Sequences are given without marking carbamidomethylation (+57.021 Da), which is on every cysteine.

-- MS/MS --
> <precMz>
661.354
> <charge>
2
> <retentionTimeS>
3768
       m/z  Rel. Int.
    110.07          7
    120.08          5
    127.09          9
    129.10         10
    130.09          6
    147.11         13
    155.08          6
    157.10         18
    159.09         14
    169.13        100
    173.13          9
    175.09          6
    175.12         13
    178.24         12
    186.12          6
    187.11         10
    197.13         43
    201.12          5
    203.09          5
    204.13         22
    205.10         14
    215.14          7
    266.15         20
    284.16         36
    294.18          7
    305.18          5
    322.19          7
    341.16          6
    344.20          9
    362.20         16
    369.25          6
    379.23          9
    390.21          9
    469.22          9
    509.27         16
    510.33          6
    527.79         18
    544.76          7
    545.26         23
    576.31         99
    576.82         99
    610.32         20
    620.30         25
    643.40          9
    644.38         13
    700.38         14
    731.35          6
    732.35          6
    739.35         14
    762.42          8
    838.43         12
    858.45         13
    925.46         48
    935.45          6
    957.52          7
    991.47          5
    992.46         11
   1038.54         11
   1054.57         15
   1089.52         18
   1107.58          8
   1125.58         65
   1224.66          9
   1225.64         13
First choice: PVSISVETFGTGK
Reliability: 0.99
Modified residues: none
Monoisotopic mass: 1320.6925 Da
Share of listed intensity explained: 44%
Cleavages seen: 10 of 12
Observed mass: 1320.693 Da
Annotated peaks:
120.08 imm(F)
129.10 y1-18
130.09 y1-17
147.11 y1
169.13 a2
173.13 internal SI-28
186.12 y2-18
187.11 y2-17
197.13 b2
201.12 internal SI
204.13 y2
266.15 b3-18
284.16 b3
305.18 y3
362.20 y4
379.23 b4-18
509.27 y5
610.32 y6
838.43 y8
925.46 y9
1038.54 y10
1125.58 y11

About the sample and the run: Sampled organism(s): Moorella thermoacetica ATCC 39073. Sample details: strain: ATCC 39073. enzyme=trypsin. The measurements used Orbitrap Fusion Lumos as the mass spectrometer and HCD for fragmentation.